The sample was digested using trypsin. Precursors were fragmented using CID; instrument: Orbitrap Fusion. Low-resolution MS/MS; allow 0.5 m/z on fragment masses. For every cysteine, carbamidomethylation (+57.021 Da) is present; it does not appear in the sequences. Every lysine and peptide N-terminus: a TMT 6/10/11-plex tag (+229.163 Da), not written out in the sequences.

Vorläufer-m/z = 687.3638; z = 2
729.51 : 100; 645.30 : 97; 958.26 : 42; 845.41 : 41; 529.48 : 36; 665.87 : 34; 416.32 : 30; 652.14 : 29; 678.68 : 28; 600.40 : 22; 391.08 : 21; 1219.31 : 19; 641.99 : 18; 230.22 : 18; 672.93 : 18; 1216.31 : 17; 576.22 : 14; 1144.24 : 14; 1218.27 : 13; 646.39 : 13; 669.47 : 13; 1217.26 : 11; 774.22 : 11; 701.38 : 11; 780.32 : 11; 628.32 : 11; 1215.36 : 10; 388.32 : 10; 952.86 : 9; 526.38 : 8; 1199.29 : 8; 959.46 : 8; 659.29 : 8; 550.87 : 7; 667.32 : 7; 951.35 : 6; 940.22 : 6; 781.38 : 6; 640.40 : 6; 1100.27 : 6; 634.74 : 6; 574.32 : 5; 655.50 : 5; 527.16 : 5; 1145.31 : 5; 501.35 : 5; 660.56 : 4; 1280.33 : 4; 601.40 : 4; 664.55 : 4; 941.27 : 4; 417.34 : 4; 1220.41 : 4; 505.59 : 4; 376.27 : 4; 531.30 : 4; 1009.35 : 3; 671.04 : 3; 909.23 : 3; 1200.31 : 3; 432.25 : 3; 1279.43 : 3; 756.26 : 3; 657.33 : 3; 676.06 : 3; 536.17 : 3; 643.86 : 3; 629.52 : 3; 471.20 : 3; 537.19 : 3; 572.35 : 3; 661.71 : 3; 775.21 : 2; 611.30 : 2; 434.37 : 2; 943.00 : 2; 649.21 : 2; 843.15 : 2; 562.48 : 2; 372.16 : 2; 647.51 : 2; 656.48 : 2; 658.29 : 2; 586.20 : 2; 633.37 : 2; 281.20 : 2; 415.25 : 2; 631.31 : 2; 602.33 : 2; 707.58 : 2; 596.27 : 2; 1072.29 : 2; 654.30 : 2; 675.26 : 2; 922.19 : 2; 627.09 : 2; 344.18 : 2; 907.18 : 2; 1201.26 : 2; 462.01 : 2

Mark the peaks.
{"y3 +CVR": 434.37, "y5 +PN": 645.30, "y6 +E": 774.22, "y7 +A": 845.41, "y8 +L": 958.26, "b1 +W": 416.32, "b2 +L": 529.48, "b3 +A": 600.40, "b4 +E": 729.51, "y4-NH3": 531.30, "y5-NH3": 628.32, "a1": 388.32, "a2": 501.35, "a3": 572.35, "prec-H2O++": 678.68, "b3 M+1": 601.40, "y5 M+1": 646.39, "y6 M+1": 775.21}

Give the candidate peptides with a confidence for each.
WLAEPNCVR
Probability correct: 99%
Other candidates: n/a

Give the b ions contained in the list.
b1, b2, b3 and b4.